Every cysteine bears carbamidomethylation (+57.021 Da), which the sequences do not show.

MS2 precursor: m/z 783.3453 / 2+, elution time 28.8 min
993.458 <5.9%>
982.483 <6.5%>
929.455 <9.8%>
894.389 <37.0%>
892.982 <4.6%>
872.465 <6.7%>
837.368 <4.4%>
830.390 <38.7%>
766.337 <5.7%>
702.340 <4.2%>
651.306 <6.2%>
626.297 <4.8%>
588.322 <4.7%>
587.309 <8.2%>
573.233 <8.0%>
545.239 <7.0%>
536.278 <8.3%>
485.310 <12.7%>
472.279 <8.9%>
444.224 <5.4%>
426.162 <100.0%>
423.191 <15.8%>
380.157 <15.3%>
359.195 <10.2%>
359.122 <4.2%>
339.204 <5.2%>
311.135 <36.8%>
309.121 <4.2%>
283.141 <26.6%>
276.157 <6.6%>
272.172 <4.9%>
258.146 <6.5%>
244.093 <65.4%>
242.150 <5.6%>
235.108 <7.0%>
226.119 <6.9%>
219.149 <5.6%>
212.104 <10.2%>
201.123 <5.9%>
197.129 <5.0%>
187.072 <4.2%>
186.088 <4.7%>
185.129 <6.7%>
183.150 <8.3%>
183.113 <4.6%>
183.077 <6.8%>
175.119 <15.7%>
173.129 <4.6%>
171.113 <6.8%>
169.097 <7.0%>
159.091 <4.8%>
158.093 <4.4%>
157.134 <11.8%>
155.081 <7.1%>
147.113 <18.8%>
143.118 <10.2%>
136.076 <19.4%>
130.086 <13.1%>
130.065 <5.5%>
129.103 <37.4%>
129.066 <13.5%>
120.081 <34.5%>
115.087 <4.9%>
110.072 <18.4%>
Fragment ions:
- 147.113: y1+
- 276.157: y2+
- 423.191: y3+
- 536.278: y4+
- 651.306: y5+
- 766.337: y6+
- 837.368: y7+
- 894.389: y8+
- 993.458: y9+
- 183.077: b2+
- 311.135: b4+
- 426.162: b5+
- 573.233: b6+
- 129.103: y1-H2O+
- 130.086: y1-NH3+
- 258.146: y2-H2O+
- 359.195: y3-CH4SO+
- 472.279: y4-CH4SO+
- 587.309: y5-CH4SO+
- 830.390: y8-CH4SO+
- 929.455: y9-CH4SO+
- 155.081: a2+
- 212.104: a3+
- 283.141: a4+
- 545.239: a6+
- 129.066: AG internal
- 187.072: AD internal
- 244.093: GAD internal
- 359.122: GADD internal
- 120.081: immonium F
Top candidate: [Gln->pyro-Glu]-QAGADFVGADDLM[Oxidation]EK
Match probability: 0.99
Mods: cyclisation to pyroglutamate on the N-terminus and oxidation on M13
Chemical formula: C66H100N16O26S
Mass error: +2.9 ppm
Species: Nitrospira moscoviensis
Measured neutral mass: 1564.676 Da
Order not shown by the fragments: Q1-A2, G3-A4

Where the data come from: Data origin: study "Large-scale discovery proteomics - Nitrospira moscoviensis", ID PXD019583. Organism of origin: Nitrospira moscoviensis. Conditions of this sample: strain: M-1; genome: NZ_CP011801.1; material: cells; medium: NOB mineral salts medium with nitrite; setting: membrane bioreactor, steady state; extract: membrane protein fraction (DDM solubilised). Cleavage enzyme: trypsin. Analysis was carried out on Q Exactive.